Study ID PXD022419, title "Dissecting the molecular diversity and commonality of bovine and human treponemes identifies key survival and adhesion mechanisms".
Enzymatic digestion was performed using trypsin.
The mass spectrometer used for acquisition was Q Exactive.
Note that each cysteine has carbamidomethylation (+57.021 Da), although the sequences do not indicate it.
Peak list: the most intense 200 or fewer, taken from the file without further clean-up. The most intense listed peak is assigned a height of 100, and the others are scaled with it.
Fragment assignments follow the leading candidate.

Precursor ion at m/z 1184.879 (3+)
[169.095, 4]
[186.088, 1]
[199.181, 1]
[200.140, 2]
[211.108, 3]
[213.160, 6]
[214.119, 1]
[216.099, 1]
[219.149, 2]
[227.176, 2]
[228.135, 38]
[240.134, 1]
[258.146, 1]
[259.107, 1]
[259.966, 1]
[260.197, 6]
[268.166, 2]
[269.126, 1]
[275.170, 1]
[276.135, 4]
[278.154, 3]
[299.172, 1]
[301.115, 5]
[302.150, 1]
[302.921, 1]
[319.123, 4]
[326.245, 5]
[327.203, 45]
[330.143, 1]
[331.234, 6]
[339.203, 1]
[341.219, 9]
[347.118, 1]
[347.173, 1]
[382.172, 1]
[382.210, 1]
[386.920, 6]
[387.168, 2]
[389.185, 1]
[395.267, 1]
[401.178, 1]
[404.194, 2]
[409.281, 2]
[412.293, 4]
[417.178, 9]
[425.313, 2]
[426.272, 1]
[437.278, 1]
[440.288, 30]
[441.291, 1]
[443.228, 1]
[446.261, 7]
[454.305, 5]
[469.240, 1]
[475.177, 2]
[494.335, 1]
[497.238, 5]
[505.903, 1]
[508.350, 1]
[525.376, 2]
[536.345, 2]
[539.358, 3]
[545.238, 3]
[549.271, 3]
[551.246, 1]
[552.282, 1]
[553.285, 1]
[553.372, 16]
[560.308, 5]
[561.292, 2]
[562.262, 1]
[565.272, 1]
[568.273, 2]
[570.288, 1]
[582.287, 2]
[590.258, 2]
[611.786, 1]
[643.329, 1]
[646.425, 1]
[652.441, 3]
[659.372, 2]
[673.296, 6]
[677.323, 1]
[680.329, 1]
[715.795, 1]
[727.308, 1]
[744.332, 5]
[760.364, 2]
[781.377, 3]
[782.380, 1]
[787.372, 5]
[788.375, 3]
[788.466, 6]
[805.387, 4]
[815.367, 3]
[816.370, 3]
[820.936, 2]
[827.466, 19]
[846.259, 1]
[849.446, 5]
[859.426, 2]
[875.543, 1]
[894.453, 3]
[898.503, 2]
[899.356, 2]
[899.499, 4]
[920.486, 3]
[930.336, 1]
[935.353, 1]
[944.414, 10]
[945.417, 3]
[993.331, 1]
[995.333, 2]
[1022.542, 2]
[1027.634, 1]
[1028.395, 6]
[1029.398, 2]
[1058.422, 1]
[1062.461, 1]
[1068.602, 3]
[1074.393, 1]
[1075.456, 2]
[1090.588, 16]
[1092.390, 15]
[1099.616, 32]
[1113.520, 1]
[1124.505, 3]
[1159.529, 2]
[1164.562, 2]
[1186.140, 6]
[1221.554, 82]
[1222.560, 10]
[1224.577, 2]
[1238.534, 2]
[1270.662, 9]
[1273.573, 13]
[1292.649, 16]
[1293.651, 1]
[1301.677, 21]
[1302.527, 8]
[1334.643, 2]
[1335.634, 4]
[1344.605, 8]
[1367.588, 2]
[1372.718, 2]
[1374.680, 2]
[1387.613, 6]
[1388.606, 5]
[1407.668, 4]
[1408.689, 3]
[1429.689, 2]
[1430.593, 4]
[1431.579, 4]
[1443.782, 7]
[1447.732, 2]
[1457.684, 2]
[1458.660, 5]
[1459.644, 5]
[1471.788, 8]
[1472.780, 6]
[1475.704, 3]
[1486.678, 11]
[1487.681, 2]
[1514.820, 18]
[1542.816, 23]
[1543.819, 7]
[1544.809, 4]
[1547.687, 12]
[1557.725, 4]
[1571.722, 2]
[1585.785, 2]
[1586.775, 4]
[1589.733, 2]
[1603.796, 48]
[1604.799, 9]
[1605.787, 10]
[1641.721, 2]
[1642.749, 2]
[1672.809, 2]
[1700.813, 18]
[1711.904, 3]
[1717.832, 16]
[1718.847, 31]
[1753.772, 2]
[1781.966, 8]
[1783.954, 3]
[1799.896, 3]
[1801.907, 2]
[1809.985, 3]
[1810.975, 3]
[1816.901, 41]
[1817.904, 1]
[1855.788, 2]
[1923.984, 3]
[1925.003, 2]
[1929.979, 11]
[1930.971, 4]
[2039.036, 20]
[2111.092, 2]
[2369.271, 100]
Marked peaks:
- 278.154: y2+
- 549.271: y5+
- 677.323: y6+
- 805.387: y7+
- 1124.505: y10+
- 1221.554: y11+
- 1334.643: y12+
- 1447.732: y13+
- 1092.390: b9+
- 1302.527: b11+
- 1430.593: b12+
- 715.795: b12++
- 389.185: y3-H2O+
- 787.372: y7-H2O+
- 1486.678: y27-NH3++
- 899.356: b8-CH4SO+
- 1028.395: b9-CH4SO+
- 1074.393: b9-H2O+
- 1238.534: b11-CH4SO+
- 1641.721: b14-CH4SO+
- 219.149: a2+
- 788.375: y7-H2O+ M+1
- 1029.398: b9-CH4SO+ M+1
- 1222.560: y11+ M+1
Rank 1: VFDDSDM(ox)HEPIQFQAGSGQLIPGFDQQAAEMK - probable
Modifications: oxidation on M7 | Elemental formula: C154H230N40O53S2 | Backbone bonds with an ion: 11 of 31 | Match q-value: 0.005 | Neutral mass: 3551.615 Da
Probable co-eluting peptide: CWQSLTAEQQQILTEEFQK [z=2] - y2+ 275.170, b2+ 347.118, b3+ 475.177, y5+ 680.329, y6+ 781.377, y7+ 894.453